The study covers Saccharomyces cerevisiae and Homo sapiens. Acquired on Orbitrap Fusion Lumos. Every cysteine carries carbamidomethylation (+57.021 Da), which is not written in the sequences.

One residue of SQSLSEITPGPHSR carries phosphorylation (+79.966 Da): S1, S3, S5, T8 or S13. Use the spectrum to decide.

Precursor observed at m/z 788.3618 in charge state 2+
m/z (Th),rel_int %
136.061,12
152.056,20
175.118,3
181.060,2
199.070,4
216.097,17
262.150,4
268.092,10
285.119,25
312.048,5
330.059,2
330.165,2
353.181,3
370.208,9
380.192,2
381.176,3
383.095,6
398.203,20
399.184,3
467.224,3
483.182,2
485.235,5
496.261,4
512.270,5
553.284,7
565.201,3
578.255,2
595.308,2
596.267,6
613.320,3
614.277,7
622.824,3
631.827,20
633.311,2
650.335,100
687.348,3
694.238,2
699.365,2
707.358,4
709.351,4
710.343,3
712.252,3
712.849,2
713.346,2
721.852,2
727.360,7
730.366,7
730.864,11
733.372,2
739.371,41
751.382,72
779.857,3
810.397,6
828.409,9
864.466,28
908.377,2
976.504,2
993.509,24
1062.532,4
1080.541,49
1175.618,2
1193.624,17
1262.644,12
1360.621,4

When tested against b2 at 216.097 and y12 at 1360.621, the placement at S3 holds and the placement at S1 does not. Fits S3, not S5: b3 at 383.095, y10 at 1080.541 and y11 at 1193.624. It is S3, and not T8, that fits y7 at 751.382, y8 at 864.466 and y10 at 1080.541. Assigned site S3: SQS[Phospho]LSEITPGPHSR.

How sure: 0.99
Interpreted peaks: {"y6": 650.335, "y7": 751.382, "y10": 1080.541, "p-H3PO4++": 739.371, "y8": 864.466, "b3-H3PO4": 285.119, "y9": 993.509, "b4-H3PO4": 398.203, "y12-H3PO4++": 631.827, "y11": 1193.624, "b2": 216.097, "y12-H3PO4": 1262.644, "b8-H3PO4": 828.409, "b7-H3PO4": 727.360, "b6-H3PO4": 614.277, "y5": 553.284, "b3": 383.095, "b5-H3PO4": 485.235, "y2": 262.150, "y10-H2O": 1062.532, "y12": 1360.621, "b2-NH3": 199.070, "y4": 496.261, "y1": 175.118, "b5-H2O": 565.201, "b6": 712.252, "internal-TPGP": 353.181, "b8-H2O": 908.377, "y6-NH3": 633.311, "y11-H2O": 1175.618, "b6-H2O": 694.238, "y7-H2O": 733.372, "internal-LSE": 330.165}